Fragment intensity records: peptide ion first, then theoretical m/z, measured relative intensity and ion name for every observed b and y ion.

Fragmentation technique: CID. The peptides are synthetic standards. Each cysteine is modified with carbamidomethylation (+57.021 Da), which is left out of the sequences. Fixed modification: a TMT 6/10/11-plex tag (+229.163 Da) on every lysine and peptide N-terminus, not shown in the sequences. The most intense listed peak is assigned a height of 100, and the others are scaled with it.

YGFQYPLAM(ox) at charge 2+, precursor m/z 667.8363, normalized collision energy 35
(237.090,8.00) (y2)
(350.174,1.00) (y3)
(393.234,2.00) (b1)
(447.227,83.98) (y4)
(597.323,3.00) (b3)
(610.291,15.00) (y5)
(725.382,14.00) (b4)
(738.349,1.00) (y6)
(888.445,100.00) (b5)
(942.439,3.00) (y8)
(985.498,2.00) (b6)
(1098.582,20.00) (b7)
(1169.619,31.01) (b8)

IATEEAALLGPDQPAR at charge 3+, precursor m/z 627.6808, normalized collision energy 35
(342.177,8.33) (y6^2)
(343.254,12.50) (b1)
(370.688,2.78) (y7^2)
(427.230,11.11) (y8^2)
(471.267,5.56) (y4)
(483.772,2.78) (y9^2)
(515.339,100.00) (b3)
(519.291,1.39) (y10^2)
(554.809,2.78) (y11^2)
(586.294,1.39) (y5)
(619.330,18.05) (y12^2)
(683.347,54.14) (y6)
(683.852,12.50) (y13^2)
(740.369,91.66) (y7)
(769.894,5.56) (y15^2)
(853.453,15.27) (y8)
(915.498,9.72) (b7)
(966.537,1.39) (y9)
(1028.583,8.33) (b8)
(1141.667,5.56) (b9)
(1198.688,4.17) (b10)

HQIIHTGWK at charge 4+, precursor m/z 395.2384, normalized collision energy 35
(184.118,15.00) (b1^2)
(188.642,1.67) (y1^2)
(248.147,31.67) (b2^2)
(281.681,23.33) (y2^2)
(286.843,8.33) (b5^3)
(304.690,18.33) (b3^2)
(310.192,5.00) (y3^2)
(320.526,21.67) (b6^3)
(324.194,8.33) (y6^3)
(339.533,39.99) (b7^3)
(360.716,25.00) (y4^2)
(361.889,5.00) (y7^3)
(367.229,79.98) (b1)
(376.276,100.00) (y1)
(401.559,25.00) (b8^3)
(404.575,5.00) (y8^3)
(429.245,45.00) (y5^2)
(480.285,6.67) (b6^2)
(485.787,23.33) (y6^2)
(495.288,11.66) (b2)
(508.796,30.00) (b7^2)
(542.329,23.33) (y7^2)
(562.355,53.32) (y2)
(601.835,1.67) (b8^2)
(606.359,6.67) (y8^2)
(608.372,5.00) (b3)
(619.377,20.00) (y3)
(720.424,5.00) (y4)
(721.456,16.66) (b4)